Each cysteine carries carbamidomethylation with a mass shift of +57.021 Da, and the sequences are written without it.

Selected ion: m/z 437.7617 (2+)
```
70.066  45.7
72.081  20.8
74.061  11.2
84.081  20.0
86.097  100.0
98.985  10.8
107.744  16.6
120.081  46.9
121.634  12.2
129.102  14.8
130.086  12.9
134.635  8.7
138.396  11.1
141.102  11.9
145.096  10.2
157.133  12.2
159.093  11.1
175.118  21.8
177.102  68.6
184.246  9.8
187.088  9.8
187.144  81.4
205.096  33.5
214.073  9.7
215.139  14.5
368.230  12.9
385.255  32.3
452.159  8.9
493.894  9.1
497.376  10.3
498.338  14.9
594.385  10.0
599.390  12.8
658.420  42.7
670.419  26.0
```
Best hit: GFATIPLR (0.99)
Modifications: none; Precursor mass error: +1.8 ppm; Bond coverage: 5 of 7; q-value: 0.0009; Protein: Fatty acid synthase subunit beta (ASPBRDRAFT_194025, A0A1L9UV02); Residues: 1991-1998; Species: Aspergillus brasiliensis; Order not fixed by the main ion series: G1-F2, P6-L7
Peak labels:
- 70.066: Imm-P
- 74.061: Imm-T
- 86.097: Imm-L/I
- 120.081: Imm-F
- 175.118: y1
- 177.102: a2
- 187.088: b2-H2O
- 187.144: internal-TI-CO
- 205.096: b2
- 215.139: internal-TI
- 368.230: y3-NH3
- 385.255: y3
- 498.338: y4
- 599.390: y5
- 670.419: y6

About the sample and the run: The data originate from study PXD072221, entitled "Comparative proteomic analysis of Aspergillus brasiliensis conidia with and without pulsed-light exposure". Organism(s): Aspergillus brasiliensis CBS 101740. Recorded for this sample: strain: CBS 101740; material: conidia; treatment: untreated control; dose: 0 J/cm2. The peptides come from proteins digested with trypsin. Recorded on Q Exactive HF.